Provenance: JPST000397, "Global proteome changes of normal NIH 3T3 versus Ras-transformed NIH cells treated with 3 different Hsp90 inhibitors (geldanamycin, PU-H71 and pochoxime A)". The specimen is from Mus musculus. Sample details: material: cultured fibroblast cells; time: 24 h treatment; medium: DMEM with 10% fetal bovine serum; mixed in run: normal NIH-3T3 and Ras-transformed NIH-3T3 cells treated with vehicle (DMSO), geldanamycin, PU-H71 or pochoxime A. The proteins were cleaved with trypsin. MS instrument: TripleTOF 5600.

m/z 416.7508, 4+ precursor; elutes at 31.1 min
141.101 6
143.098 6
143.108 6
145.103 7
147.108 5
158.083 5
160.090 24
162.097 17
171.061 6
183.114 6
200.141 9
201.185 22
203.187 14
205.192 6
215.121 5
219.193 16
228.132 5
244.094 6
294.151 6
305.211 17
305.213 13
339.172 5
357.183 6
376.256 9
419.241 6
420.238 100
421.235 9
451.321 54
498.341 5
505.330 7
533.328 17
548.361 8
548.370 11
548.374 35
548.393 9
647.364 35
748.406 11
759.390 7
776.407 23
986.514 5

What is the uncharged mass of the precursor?
It comes to 1662.974 Da, via (m/z − 1.00728) × 4.

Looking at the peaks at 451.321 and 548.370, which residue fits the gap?
Taking the difference yields 97.049, in agreement with proline (P), residue mass 97.053.

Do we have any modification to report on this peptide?
Yes, it bears an iTRAQ 8-plex tag on the N-terminus and an iTRAQ 8-plex tag on K9.

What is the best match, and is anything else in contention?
{"[iTRAQ8plex]-DINELNLPK[iTRAQ8plex]": "98%"}

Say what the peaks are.
int(IN) at 228.132; int(NE) at 244.094; tag ion at 305.211; b1 at 420.238; y1 at 451.321; a2 at 505.330; b2 at 533.328; y2 at 548.370; b3 at 647.364; b4-17 at 759.390; b4 at 776.407; b6-17 at 986.514